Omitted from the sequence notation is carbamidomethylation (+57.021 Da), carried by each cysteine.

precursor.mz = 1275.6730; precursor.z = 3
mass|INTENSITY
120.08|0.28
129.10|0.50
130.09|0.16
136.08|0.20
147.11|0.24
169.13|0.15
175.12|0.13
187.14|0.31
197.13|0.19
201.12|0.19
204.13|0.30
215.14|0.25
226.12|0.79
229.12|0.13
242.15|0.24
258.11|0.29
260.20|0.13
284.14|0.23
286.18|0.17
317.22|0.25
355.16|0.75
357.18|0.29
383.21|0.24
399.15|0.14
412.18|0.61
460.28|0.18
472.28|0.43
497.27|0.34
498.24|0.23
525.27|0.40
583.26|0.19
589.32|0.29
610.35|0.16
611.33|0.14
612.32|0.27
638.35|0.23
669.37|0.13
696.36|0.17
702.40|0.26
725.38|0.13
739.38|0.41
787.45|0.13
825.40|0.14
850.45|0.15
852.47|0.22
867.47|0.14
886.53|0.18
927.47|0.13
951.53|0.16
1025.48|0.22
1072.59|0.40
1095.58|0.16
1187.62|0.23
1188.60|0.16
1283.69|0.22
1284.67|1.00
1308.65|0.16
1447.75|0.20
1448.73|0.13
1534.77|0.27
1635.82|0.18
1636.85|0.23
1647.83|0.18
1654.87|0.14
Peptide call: QEVKPWVDLQIVAFPQEGILSYPN[+0.9840]GEALLEEALK, 98%
Calculated mass: 3823.9924 Da | Precursor mass error: +1.2 ppm | Intensity explained: 57% | Backbone bonds with an ion: 17 of 33 | Taxon: Proteus mirabilis | Order taken from the database: Q1-E2, K4-V7, D8-L9, I11-I19, G25-E26, A27-L28, E31-A32
Peak identities: [(120.08, "F immonium"), (129.10, "y1-H2O"), (130.09, "y1-NH3"), (136.08, "Y immonium"), (147.11, "y1"), (258.11, "b2"), (260.20, "y2"), (355.16, "int(PQE)"), (357.18, "b3"), (383.21, "int(PWV)"), (399.15, "int(PN[+0.9840]GE)"), (412.18, "int(PQEG)"), (460.28, "y4"), (498.24, "int(PWVD)"), (525.27, "int(PQEGI)"), (589.32, "y5"), (612.32, "b10++"), (638.35, "int(PQEGIL)"), (702.40, "y6"), (739.38, "int(PWVDLQ)"), (850.45, "b7-NH3"), (867.47, "b7"), (886.53, "y8"), (1072.59, "y10"), (1095.58, "b9"), (1187.62, "y11"), (1284.67, "y12"), (1447.75, "y13"), (1534.77, "y14"), (1636.85, "b14-NH3"), (1647.83, "y15")]

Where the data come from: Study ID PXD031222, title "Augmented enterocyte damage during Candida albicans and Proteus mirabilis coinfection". Species in the dataset: Candida albicans and Proteus mirabilis HI4320. Sample details: strain: HI4320; medium: KBM cell culture medium; treatment: none (unconditioned medium); time: 5 h. For digestion, trypsin was used. Note that the instrument was Q Exactive HF.